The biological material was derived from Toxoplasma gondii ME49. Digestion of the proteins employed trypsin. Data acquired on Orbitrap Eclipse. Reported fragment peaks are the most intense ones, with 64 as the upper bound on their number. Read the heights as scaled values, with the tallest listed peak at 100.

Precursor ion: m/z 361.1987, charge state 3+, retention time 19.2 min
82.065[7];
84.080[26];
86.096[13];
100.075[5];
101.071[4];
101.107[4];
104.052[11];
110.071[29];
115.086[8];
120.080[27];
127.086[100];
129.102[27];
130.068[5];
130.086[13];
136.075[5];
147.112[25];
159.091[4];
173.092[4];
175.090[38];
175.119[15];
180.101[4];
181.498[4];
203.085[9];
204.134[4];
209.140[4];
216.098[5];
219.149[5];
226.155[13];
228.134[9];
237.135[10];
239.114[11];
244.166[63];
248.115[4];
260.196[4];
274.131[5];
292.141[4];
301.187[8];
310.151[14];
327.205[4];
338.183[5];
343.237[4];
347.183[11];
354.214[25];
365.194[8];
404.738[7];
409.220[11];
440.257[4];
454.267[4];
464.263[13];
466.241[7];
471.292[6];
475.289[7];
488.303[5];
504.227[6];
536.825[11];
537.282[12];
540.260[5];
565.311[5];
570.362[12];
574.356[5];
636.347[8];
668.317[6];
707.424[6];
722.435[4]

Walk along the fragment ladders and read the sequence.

The precursor m/z of 361.1987 at charge 3+ translates to a neutral mass of 1080.574 Da.

From a start of water plus a proton (19.018), the y ions read from the C-terminal end:
y1 147.112: +128.094 = K
y2 244.166: +97.054 = P
y3 343.237: +99.071 = V
y4 471.292: +128.055 = Q
y5 570.362: +99.070 = V
y6 707.424: +137.062 = H
Difference between MH+ and the last y ion: 374.16 = residues left unassigned

Combined: <gap 374.16>HVQVPK. These steps give only the mass of each gap.

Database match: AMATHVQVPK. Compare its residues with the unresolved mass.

The gap of 374.16 is AMAT, calculated 374.162.
Whole peptide: calculated 1080.575 Da, measured 1080.574.

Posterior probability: 99%
What each peak is:
mz,ion
84.08,immonium K-NH3
101.07,immonium Q
101.11,immonium K
104.05,immonium M
110.07,immonium H
129.10,y1-H2O
130.09,y1-NH3
147.11,y1
175.09,a2
203.09,b2
226.16,y2-H2O
244.17,y2
292.14,int(ATH-H2O)
310.15,int(ATH)
327.21,int(VQV)
338.18,int(THV)
343.24,y3
354.21,y6^2+
365.19,int(HVQ)
404.74,y7^2+
409.22,int(ATHV)
440.26,y8^2+
454.27,y4-NH3
464.26,int(HVQV)
466.24,int(THVQ)
471.29,y4
570.36,y5
707.42,y6